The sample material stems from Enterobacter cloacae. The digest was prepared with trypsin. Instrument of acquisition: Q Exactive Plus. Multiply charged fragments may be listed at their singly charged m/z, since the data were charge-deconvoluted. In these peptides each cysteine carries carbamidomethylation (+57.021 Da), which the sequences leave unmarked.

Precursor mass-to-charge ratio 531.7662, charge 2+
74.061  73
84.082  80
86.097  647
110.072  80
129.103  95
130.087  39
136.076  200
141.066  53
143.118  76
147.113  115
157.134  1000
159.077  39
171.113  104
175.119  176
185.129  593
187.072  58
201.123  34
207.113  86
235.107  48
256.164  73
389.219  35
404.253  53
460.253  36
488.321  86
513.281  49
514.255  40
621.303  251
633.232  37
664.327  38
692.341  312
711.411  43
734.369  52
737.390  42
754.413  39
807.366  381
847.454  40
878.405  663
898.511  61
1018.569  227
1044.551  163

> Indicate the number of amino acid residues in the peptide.
It has 11 residues.

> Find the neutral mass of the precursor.
First m/z − 1.00728, then × 2: 1061.518 Da.

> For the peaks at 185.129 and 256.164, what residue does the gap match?
The step is 71.035; alanine (A) has residue mass 71.037 and matches it.

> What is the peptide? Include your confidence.
ALADAGCSAVK (firm, 99%)

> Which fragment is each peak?
y1 (147.113); y4 (404.253); y6 (621.303); y7 (692.341); y8 (807.366); y9 (878.405); b2 (185.129); b3 (256.164); y1-H2O (129.103); y1-NH3 (130.087); a2 (157.134); internal-SA-H2O (141.066); internal-AV-CO (143.118); internal-SA (159.077); internal-AV (171.113); internal-AD (187.072); imm(K-NH3) (84.082); imm(L/I) (86.097)

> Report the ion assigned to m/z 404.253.
Identity of m/z 404.253: y4 - the last 4 residues (SAVK), charge 1+.

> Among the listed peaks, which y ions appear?
y1, y4, y6, y7, y8 and y9.

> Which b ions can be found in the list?
b2 and b3.

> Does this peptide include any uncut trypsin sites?
None were missed.